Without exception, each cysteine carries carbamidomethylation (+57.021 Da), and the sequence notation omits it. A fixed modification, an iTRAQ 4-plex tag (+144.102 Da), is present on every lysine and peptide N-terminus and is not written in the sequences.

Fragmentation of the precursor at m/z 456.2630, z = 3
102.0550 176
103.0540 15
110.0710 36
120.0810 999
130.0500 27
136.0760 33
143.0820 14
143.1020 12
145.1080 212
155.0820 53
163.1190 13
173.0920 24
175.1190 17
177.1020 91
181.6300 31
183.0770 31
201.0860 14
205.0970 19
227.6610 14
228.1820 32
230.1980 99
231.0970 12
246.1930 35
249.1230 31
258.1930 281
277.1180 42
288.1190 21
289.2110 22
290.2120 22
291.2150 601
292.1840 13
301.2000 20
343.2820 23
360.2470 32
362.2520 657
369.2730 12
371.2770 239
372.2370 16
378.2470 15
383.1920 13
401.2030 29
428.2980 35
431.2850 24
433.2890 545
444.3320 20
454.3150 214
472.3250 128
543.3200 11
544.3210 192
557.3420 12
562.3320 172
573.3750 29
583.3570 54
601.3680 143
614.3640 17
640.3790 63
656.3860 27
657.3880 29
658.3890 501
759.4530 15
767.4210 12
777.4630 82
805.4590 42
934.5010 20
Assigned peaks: imm. E at 102.0550 | imm. F at 120.0810 | internal AA at 143.0820 | tag ion at 145.1080 | internal EA-CO at 173.0920 | internal GF-CO at 177.1020 | y2++ at 181.6300 | internal EA-H2O at 183.0770 | internal EA at 201.0860 | internal GF at 205.0970 | a1 at 230.1980 | internal TE at 231.0970 | internal FE-CO at 249.1230 | b1 at 258.1930 | internal FE at 277.1180 | internal TEG at 288.1190 | y1 at 291.2150 | a2 at 343.2820 | y2 at 362.2520 | b2 at 371.2770 | internal ITEG at 401.2030 | y3 at 433.2890 | a3 at 444.3320 | b3-H2O at 454.3150 | b3 at 472.3250 | y4-H2O at 544.3210 | y4 at 562.3320 | a4 at 573.3750 | b4-H2O at 583.3570 | b4 at 601.3680 | b5-H2O at 640.3790 | b5 at 658.3890 | a6 at 777.4630 | b6 at 805.4590 | b7 at 934.5010
Suggested sequence: IITEGFEAAK
Reliability: very strong
Other candidates: -
Modified residues: only the fixed ones | Elemental formula: C57[13C]6H103N13[15N]2O18 | Bond coverage: 9 of 9 | Protein: T-complex protein 1 subunit zeta (Cct6a, P80317) | Measured neutral mass: 1365.767 Da | Stretches of unproven order: none

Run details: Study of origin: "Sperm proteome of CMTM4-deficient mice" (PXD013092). The specimen is from Mus musculus. The sample: material: sperm; itraq mix: Cmtm4 knockout and wild type. Protein digestion was performed with trypsin. Data acquired on Q Exactive.